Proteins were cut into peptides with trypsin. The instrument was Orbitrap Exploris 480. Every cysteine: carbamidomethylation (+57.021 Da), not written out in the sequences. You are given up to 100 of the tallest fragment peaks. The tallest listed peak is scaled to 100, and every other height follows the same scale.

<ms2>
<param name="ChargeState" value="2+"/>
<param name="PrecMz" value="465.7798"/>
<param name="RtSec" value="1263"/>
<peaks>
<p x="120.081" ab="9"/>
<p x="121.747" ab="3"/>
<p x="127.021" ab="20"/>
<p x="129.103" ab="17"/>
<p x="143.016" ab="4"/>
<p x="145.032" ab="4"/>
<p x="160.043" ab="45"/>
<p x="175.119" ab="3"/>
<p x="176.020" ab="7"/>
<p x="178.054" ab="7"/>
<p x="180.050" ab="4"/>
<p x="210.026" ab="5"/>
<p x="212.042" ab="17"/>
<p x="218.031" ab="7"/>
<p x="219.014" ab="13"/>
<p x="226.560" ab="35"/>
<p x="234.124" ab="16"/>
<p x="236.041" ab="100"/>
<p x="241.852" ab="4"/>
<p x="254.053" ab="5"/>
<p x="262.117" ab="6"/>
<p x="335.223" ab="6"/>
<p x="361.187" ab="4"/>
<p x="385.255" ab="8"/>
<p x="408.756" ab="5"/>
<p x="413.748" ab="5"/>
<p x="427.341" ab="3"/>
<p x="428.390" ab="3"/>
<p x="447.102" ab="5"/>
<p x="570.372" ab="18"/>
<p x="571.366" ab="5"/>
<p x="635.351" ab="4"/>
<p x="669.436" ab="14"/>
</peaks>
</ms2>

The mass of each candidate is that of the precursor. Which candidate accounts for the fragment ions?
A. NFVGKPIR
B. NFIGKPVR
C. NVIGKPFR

Option A, NFVGKPIR.

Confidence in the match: 99%
Assignments: 120.08 imm. F, 175.12 y1, 234.12 a2, 262.12 b2, 335.22 y6 2+, 361.19 b3, 385.26 y3, 408.76 y7 2+, 570.37 y5, 669.44 y6